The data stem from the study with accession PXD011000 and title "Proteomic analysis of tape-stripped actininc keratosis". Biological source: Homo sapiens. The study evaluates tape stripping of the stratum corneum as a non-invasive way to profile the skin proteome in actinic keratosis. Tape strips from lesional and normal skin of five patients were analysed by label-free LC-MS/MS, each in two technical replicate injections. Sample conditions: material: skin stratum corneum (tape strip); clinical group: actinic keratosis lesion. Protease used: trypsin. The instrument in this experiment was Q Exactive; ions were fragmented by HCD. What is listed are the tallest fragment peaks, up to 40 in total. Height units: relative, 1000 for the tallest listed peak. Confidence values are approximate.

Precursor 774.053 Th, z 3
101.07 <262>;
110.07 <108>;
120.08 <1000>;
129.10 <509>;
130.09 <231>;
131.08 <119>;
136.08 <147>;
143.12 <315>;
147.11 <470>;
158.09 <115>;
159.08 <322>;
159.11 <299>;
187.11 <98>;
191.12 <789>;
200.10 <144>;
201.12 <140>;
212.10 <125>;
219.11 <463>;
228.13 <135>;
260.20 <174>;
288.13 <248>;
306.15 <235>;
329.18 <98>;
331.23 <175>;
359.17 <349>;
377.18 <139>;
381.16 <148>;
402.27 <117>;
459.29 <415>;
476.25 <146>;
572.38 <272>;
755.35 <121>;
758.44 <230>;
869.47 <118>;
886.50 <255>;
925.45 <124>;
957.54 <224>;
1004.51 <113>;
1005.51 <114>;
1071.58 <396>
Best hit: AFSAVDTDGNGTINAQE[+57.0215]LGAALK, probability 0.90
Mods: carbamidomethylation on E17
Calculated mass: 2319.1343 Da
Intensity explained: 80%
Cleavages seen: 14 of 22
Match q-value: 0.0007
From protein: Calmodulin-like protein 5 (CALML5, Q9NZT1)
Species: Homo sapiens
Residues the ladder does not order: A1-F2, D6-I13
Assignments:
101.07 <262> = Imm-Q;
110.07 <108> = n/a;
120.08 <1000> = Imm-F;
129.10 <509> = y(1)-H2O;
130.09 <231> = y(1)-NH3;
131.08 <119> = internal SA-CO;
136.08 <147> = n/a;
143.12 <315> = n/a;
147.11 <470> = y(1);
158.09 <115> = n/a;
159.08 <322> = internal SA;
159.11 <299> = n/a;
187.11 <98> = n/a;
191.12 <789> = a(2);
200.10 <144> = internal AQ;
201.12 <140> = n/a;
212.10 <125> = n/a;
219.11 <463> = b(2);
228.13 <135> = internal IN;
260.20 <174> = y(2);
288.13 <248> = b(3)-H2O;
306.15 <235> = b(3);
329.18 <98> = internal TIN;
331.23 <175> = y(3);
359.17 <349> = b(4)-H2O;
377.18 <139> = b(4);
381.16 <148> = n/a;
402.27 <117> = y(4);
459.29 <415> = y(5);
476.25 <146> = b(5);
572.38 <272> = y(6);
755.35 <121> = n/a;
758.44 <230> = y(7);
869.47 <118> = y(8)-NH3;
886.50 <255> = y(8);
925.45 <124> = n/a;
957.54 <224> = y(9);
1004.51 <113> = n/a;
1005.51 <114> = n/a;
1071.58 <396> = y(10)